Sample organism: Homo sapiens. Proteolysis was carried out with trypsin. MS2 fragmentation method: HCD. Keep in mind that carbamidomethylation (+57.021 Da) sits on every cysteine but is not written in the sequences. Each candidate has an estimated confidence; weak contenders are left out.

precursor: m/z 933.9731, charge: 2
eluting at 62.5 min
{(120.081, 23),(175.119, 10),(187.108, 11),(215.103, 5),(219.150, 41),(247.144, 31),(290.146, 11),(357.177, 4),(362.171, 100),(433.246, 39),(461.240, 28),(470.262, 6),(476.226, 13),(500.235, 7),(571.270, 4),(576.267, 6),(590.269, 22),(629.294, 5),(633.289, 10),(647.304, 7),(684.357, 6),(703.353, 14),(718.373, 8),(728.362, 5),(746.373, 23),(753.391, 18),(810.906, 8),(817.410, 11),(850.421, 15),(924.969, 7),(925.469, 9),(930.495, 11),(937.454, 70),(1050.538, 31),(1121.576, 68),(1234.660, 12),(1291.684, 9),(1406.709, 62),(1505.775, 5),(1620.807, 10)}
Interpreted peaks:
175.12	y_1 +R
290.15	y_2 +D
476.23	y_3 +W
590.27	y_4 +N
703.35	y_5 +L
850.42	y_6 +F
937.45	y_7 +S
1050.54	y_8 +I
1121.58	y_9 +A
1234.66	y_10 +I
1291.68	y_11 +G
1406.71	y_12 +N[Deamidated]
1505.78	y_13 +V
753.39	y_13^2+
1620.81	y_14 +D
810.91	y_14^2+
247.14	b_2 +FV
362.17	b_3 +D
461.24	b_4 +V
576.27	b_5 +N[Deamidated]
633.29	b_6 +G
746.37	b_7 +I
817.41	b_8 +A
930.50	b_9 +I
728.36	b_7-H2O
219.15	a_2
433.25	a_4
718.37	a_7
924.97	precursor-H2O^2+
925.47	precursor-NH3^2+
187.11	int VD-CO
215.10	int VD
357.18	int N[Deamidated]GIA
120.08	immonium F
Peptide call: FVDVN[Deamidated]GIAISFLNWDR - 99%
Molecular formula: C87H127N21O25
Error: +0.2 ppm
Explained intensity: 96%
From protein: C-type lectin domain family 3 member A (CLEC3A, O75596)
Location: 141-156
Protein's organism: Homo sapiens
Observed mass: 1865.932 Da